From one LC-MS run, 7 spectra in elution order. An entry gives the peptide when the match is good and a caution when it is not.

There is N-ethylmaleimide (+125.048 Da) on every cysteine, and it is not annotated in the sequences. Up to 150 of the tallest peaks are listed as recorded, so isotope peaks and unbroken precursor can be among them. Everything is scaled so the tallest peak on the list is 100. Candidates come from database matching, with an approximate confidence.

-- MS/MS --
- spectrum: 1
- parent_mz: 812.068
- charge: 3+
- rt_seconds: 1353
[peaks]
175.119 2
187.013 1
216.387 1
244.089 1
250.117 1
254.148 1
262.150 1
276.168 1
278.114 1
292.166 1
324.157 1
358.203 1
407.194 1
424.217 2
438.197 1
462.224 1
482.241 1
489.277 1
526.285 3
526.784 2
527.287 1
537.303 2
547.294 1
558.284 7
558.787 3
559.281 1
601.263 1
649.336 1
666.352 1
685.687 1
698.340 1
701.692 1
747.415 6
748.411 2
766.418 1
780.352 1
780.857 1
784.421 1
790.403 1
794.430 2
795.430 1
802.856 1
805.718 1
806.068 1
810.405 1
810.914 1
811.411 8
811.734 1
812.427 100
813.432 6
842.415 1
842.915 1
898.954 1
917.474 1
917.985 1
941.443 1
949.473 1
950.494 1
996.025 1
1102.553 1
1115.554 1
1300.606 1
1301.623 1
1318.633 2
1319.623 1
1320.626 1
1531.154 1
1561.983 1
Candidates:
  ESYGVTLSHKTDPSVRPM[+15.9949]QER via the M+1 peak, fairly confident
Modified residues: oxidation on M18
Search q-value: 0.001
Protein's organism: Rattus norvegicus
Fragment ions: 175.119 (y1); 1115.554 (y9); 558.284 (y9++); 842.415 (y14++); 898.954 (y15++); 949.473 (y16++); 1102.553 (b10); 1318.633 (b12); 526.285 (y9-CH4SO++); 1300.606 (b12-H2O); 790.403 (precursor-CH4SO+++); 805.718 (precursor-H2O+++); 811.734 (precursor+++); 407.194 (int. SYGV); 526.784 (y9-CH4SO++ iso1); 527.287 (y9-CH4SO++ iso2); 558.787 (y9++ iso1); 842.915 (y14++ iso1)

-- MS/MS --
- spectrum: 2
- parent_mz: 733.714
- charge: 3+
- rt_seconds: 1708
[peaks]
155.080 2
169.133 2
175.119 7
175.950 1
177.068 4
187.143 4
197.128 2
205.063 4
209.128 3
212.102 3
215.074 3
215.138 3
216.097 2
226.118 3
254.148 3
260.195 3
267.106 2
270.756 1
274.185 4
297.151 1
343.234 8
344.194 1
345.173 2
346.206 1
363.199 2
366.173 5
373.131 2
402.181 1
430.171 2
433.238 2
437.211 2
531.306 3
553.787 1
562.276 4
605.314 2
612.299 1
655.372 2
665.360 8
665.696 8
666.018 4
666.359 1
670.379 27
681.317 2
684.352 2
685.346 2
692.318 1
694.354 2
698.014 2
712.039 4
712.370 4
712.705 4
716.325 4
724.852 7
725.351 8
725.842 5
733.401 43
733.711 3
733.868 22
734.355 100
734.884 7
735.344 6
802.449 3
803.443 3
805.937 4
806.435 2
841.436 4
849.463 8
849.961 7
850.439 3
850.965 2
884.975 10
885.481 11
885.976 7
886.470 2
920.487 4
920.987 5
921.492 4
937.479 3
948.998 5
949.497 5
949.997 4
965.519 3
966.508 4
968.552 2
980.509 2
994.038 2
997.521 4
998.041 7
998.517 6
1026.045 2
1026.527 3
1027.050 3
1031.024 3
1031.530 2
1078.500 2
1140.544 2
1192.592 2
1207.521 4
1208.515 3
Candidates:
  M[+15.9949]GPGAASGGERPNLKIDSTPVK via the M+1 peak, fairly confident
Modified residues: oxidation on M1
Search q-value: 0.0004
Fragment ions: 343.234 (y3); 531.306 (y5); 805.937 (y15++); 849.463 (y16++); 884.975 (y17++); 920.487 (y18++); 948.998 (y19++); 997.521 (y20++); 1026.045 (y21++); 205.063 (b2); 430.171 (b5); 1026.527 (b21++); 366.173 (b5-CH4SO); 437.211 (b6-CH4SO); 177.068 (a2); 712.039 (precursor-CH4SO+++); 212.102 (int. GPG); 216.097 (int. ASG); 226.118 (int. PGA); 297.151 (int. PGAA); 712.370 (precursor-CH4SO+++ iso1); 712.705 (precursor-CH4SO+++ iso2); 806.435 (y15++ iso1); 849.961 (y16++ iso1); 885.481 (y17++ iso1); 885.976 (y17++ iso2); 886.470 (y17++ iso3); 920.987 (y18++ iso1); 921.492 (y18++ iso2); 949.497 (y19++ iso1); 949.997 (y19++ iso2)

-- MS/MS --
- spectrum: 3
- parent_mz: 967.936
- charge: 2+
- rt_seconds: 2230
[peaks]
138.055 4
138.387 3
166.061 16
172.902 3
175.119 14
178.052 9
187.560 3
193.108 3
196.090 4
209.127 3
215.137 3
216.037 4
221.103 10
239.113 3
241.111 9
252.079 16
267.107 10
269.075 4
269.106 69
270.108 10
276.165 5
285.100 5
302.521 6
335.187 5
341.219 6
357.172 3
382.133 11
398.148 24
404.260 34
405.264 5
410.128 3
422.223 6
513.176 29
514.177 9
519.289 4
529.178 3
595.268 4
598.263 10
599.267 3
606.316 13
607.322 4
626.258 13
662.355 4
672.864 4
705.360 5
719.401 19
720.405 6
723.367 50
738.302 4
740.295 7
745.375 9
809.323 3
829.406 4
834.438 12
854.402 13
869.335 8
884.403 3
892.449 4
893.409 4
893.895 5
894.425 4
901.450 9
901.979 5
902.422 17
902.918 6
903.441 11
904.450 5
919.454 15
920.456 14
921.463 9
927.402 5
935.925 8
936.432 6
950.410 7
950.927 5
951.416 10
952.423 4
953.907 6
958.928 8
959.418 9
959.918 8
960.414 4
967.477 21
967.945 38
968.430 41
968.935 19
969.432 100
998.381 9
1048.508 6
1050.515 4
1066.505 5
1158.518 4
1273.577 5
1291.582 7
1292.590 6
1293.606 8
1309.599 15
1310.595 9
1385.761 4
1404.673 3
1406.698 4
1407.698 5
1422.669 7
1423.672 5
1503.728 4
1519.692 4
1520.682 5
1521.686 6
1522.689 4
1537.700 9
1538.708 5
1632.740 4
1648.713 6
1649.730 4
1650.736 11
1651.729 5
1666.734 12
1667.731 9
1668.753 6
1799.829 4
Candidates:
  MHEDINEEW[+31.9898]ISDKTR, fairly confident
Modified residues: dioxidation on W9
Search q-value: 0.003
Protein's organism: Rattus norvegicus
Fragment ions: 175.119 (y1); 276.165 (y2); 404.260 (y3); 519.289 (y4); 606.316 (y5); 719.401 (y6); 1066.505 (y8); 1309.599 (y10); 1422.669 (y11); 1537.700 (y12); 1666.734 (y13); 902.422 (y14++); 269.106 (b2); 398.148 (b3); 513.176 (b4); 626.258 (b5); 740.295 (b6); 869.335 (b7); 998.381 (b8); 919.454 (y7-H2O); 1048.508 (y8-H2O); 1291.582 (y10-H2O); 1404.673 (y11-H2O); 1519.692 (y12-H2O); 1520.682 (y12-NH3); 1648.713 (y13-H2O); 893.409 (y14-H2O++); 893.895 (y14-NH3++); 241.111 (a2); 598.263 (a5); 958.928 (precursor-H2O++); 959.418 (precursor-NH3++); 239.113 (int. HE-CO); 267.107 (int. HE); 357.172 (int. INE); 382.133 (int. HED); 270.108 (b2 iso1); 405.264 (y3 iso1); 514.177 (b4 iso1); 599.267 (a5 iso1); 607.322 (y5 iso1); 720.405 (y6 iso1); 902.918 (y14++ iso1); 920.456 (y7-H2O iso1); 921.463 (y7-H2O iso2); 959.918 (precursor-NH3++ iso1); 960.414 (precursor-NH3++ iso2); 1292.590 (y10-H2O iso1); 1310.595 (y10 iso1); 1423.672 (y11 iso1); 1521.686 (y12-NH3 iso1); 1522.689 (y12-NH3 iso2); 1538.708 (y12 iso1); 1649.730 (y13-H2O iso1); 1667.731 (y13 iso1)

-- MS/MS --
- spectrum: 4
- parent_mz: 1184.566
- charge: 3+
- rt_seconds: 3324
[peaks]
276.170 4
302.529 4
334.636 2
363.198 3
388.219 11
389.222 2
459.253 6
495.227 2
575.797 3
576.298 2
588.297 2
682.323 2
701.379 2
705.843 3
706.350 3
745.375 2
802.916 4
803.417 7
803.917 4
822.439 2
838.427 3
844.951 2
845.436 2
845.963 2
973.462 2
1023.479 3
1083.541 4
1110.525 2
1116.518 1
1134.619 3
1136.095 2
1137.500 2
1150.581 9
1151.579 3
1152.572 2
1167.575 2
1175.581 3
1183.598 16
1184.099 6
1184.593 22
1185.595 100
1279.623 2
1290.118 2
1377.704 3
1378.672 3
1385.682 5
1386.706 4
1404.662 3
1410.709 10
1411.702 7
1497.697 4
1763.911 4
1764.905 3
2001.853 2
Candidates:
  FKSYAFTQAAYVATSDSSQSPYPSQHLEAPGSK via the M+1 peak, tentative
  FKSYAFTQ[+0.9840]AAYVATSDSSQSPYPSQHLEAPGSK, doubtful
Protein's organism: Rattus norvegicus
Fragment ions, taking the likeliest candidate: 388.219 (y4); 459.253 (y5); 588.297 (y6); 701.379 (y7); 838.427 (y8); 1150.581 (y11); 575.797 (y11++); 1410.709 (y13); 705.843 (y13++); 276.170 (b2); 363.198 (b3); 845.436 (b7); 973.462 (b8); 1377.704 (b12); 1110.525 (b21-H2O++); 389.222 (y4 iso1); 576.298 (y11++ iso1); 706.350 (y13++ iso1); 1151.579 (y11 iso1); 1411.702 (y13 iso1)

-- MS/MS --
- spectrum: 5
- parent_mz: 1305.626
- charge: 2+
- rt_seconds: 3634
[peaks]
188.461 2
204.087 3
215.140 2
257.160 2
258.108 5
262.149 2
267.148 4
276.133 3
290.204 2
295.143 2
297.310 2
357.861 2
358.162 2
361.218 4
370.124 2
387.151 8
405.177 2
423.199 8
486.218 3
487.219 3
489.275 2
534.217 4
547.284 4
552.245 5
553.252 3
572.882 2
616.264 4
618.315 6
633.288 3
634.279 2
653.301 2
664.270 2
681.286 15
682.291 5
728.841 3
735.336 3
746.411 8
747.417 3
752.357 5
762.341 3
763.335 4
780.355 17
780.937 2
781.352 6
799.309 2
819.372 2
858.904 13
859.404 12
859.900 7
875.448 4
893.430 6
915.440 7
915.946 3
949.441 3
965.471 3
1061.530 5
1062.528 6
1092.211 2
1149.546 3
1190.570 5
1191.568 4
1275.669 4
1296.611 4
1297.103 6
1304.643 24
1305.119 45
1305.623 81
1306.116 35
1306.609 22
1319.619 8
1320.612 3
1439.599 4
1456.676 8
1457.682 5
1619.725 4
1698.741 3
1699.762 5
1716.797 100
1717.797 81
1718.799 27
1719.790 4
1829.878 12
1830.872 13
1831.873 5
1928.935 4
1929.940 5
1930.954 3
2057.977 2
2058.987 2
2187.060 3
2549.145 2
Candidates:
  FFQEEVIPYHEEWEKAGEVSR via the M+1 peak, confident
Modified residues: none
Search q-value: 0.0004
Protein's organism: Rattus norvegicus
Fragment ions: 262.149 (y2); 361.218 (y3); 547.284 (y5); 618.315 (y6); 746.411 (y7); 875.448 (y8); 1061.530 (y9); 1190.570 (y10); 1319.619 (y11); 1456.676 (y12); 728.841 (y12++); 1619.725 (y13); 1716.797 (y14); 858.904 (y14++); 1829.878 (y15); 915.440 (y15++); 1928.935 (y16); 2057.977 (y17); 2187.060 (y18); 295.143 (b2); 423.199 (b3); 552.245 (b4); 681.286 (b5); 780.355 (b6); 893.430 (b7); 1699.762 (y14-NH3); 1149.546 (y19-NH3++); 664.270 (b5-NH3); 762.341 (b6-H2O); 763.335 (b6-NH3); 267.148 (a2); 752.357 (a6); 1296.611 (precursor-NH3++); 1305.119 (precursor++); 257.160 (int. KAG); 258.108 (int. QE); 276.133 (int. FQ); 358.162 (int. EEV); 387.151 (int. QEE); 405.177 (int. FQE); 486.218 (int. QEEV); 534.217 (int. FQEE); 553.252 (b4 iso1); 682.291 (b5 iso1); 747.417 (y7 iso1); 781.352 (b6 iso1); 859.404 (y14++ iso1); 859.900 (y14++ iso2); 915.946 (y15++ iso1); 1062.528 (y9 iso1); 1191.568 (y10 iso1); 1297.103 (precursor-NH3++ iso1); 1305.623 (precursor++ iso1); 1306.116 (precursor++ iso2); 1306.609 (precursor++ iso3); 1320.612 (y11 iso1); 1457.682 (y12 iso1); 1717.797 (y14 iso1); 1718.799 (y14 iso2); 1719.790 (y14 iso3); 1830.872 (y15 iso1); 1831.873 (y15 iso2); 1929.940 (y16 iso1); 1930.954 (y16 iso2); 2058.987 (y17 iso1)

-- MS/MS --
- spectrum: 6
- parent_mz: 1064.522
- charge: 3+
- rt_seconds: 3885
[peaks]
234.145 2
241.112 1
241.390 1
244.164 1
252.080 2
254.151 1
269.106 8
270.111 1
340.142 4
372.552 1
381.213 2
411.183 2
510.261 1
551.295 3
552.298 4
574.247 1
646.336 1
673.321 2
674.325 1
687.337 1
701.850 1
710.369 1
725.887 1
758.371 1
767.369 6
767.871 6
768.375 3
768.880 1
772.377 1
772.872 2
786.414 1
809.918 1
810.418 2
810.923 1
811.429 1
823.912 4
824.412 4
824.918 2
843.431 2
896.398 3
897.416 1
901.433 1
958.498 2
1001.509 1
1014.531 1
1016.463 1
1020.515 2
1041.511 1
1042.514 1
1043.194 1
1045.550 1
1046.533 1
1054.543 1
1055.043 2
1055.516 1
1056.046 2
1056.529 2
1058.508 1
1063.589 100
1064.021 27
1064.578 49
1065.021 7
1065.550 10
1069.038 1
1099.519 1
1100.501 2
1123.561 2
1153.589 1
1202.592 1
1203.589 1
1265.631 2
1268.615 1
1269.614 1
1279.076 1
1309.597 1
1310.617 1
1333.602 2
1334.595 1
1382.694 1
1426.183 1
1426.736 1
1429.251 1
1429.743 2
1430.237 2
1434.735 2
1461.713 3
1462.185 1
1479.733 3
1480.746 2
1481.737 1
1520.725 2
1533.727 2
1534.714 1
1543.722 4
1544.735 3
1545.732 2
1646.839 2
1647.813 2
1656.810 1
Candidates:
  MHAAYIRPGGVHQ[+0.9840]DLPLGLM[+15.9949]DDIYEFSK via the M+1 peak, tentative
  MHAAYIRPGGVHQDLPLGLM[+15.9949]DDIYEFSK via the M+2 peak, tentative
Fragment ions, taking the likeliest candidate: 234.145 (y2); 381.213 (y3); 510.261 (y4); 673.321 (y5); 786.414 (y6); 901.433 (y7); 1016.463 (y8); 1333.602 (y11); 1543.722 (y13); 772.377 (y13++); 1656.810 (y14); 1426.183 (y25++); 1461.713 (y26++); 269.106 (b2); 340.142 (b3); 411.183 (b4); 574.247 (b5); 687.337 (b6); 843.431 (b7); 1054.543 (b10); 1153.589 (b11); 767.871 (b14++); 1647.813 (b15); 824.412 (b15++); 1014.531 (b19++); 1382.694 (y12-CH4SO); 1479.733 (y13-CH4SO); 701.850 (b13-NH3++); 241.112 (a2); 1058.508 (precursor-NH3+++); 270.111 (b2 iso1); 674.325 (y5 iso1); 768.375 (b14++ iso1); 768.880 (b14++ iso2); 772.872 (y13++ iso1); 824.918 (b15++ iso1); 1334.595 (y11 iso1); 1480.746 (y13-CH4SO iso1); 1544.735 (y13 iso1); 1545.732 (y13 iso2)

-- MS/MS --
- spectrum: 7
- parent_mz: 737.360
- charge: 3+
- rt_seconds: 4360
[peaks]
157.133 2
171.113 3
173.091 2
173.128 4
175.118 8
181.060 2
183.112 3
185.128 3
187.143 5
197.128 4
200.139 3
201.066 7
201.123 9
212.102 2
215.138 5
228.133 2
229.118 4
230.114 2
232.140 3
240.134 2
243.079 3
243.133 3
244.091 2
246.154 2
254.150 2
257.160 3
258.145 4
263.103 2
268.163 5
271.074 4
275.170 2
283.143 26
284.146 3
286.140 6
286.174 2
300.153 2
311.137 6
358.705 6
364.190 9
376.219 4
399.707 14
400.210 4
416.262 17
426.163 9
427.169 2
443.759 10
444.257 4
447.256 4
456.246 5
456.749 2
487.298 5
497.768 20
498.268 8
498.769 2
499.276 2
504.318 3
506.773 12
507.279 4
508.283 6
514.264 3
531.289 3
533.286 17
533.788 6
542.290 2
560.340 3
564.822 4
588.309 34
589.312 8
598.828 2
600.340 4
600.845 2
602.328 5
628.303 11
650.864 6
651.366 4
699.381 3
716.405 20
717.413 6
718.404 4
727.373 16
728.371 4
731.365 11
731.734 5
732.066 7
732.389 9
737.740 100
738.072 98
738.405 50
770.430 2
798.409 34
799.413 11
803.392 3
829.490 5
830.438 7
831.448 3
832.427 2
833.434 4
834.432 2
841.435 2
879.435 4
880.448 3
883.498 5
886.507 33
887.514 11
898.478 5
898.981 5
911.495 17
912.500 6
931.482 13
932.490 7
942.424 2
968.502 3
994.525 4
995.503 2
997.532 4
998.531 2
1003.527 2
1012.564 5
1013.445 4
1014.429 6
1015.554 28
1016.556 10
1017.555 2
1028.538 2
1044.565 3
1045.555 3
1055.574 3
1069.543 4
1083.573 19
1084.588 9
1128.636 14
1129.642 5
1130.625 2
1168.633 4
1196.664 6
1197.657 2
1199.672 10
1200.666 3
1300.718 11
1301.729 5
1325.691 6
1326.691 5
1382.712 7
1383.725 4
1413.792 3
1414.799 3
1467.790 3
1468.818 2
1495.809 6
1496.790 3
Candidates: no confident match

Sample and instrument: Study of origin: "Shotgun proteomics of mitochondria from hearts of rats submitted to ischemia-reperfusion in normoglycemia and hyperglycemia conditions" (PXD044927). Sample: Rattus norvegicus. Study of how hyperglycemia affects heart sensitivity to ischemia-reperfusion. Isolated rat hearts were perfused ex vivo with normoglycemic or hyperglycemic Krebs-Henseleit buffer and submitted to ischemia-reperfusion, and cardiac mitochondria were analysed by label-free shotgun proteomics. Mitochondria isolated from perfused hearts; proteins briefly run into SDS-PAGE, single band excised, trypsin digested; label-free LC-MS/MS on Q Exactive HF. Sample conditions: material: cardiac mitochondria; treatment: ex vivo ischemia-reperfusion; medium: hyperglycemic Krebs-Henseleit buffer. The digestion used trypsin. The instrument was Q Exactive HF.